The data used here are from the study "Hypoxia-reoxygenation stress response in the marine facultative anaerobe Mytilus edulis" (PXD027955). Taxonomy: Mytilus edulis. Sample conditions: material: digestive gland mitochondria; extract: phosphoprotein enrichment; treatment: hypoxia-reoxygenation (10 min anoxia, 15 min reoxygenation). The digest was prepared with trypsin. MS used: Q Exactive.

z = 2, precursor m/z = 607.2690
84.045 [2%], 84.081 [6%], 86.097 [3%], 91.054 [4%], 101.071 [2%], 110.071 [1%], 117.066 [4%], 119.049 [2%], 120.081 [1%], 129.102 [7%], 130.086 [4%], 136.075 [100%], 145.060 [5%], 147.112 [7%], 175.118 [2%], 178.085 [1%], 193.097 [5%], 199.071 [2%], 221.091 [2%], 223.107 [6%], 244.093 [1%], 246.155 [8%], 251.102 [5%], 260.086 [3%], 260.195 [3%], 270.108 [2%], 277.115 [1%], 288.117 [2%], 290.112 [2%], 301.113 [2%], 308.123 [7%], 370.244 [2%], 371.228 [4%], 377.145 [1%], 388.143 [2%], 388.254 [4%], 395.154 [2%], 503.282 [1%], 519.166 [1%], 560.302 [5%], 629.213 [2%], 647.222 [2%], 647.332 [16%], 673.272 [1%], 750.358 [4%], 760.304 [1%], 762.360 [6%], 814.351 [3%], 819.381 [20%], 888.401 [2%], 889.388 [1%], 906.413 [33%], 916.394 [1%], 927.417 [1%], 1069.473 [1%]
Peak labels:
84.05  Imm-Q-NH3
84.08  Imm-K-NH3
86.10  Imm-L/I
101.07  Imm-Q
117.07  a(2)
129.10  y(1)-H2O
130.09  y(1)-NH3
136.08  Imm-Y
145.06  b(2)
147.11  y(1)
193.10  internal GY-CO
221.09  internal GY
223.11  internal YS-CO
244.09  internal DQ
251.10  internal YS
260.09  internal SGD
260.20  y(2)
290.11  b(3)-H2O
301.11  internal GDQ
308.12  b(3)
370.24  y(3)-H2O
371.23  y(3)-NH3
377.15  b(4)-H2O
388.14  internal SGDQ
388.25  y(3)
395.15  b(4)
503.28  y(4)
560.30  y(5)
647.33  y(6)
762.36  y(7)
819.38  y(8)
888.40  y(9)-H2O
889.39  y(9)-NH3
906.41  y(9)
1069.47  y(10)
Assignment: SGYSGDSGDQLK
Estimated probability: 99%
Competing matches: none found
Modified residues: none; Chemical formula: C49H76N14O22; Precursor error: -2.0 ppm; Cleavages seen: 10 of 11; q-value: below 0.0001; Taxon: Mytilus edulis; Precursor neutral mass: 1212.523 Da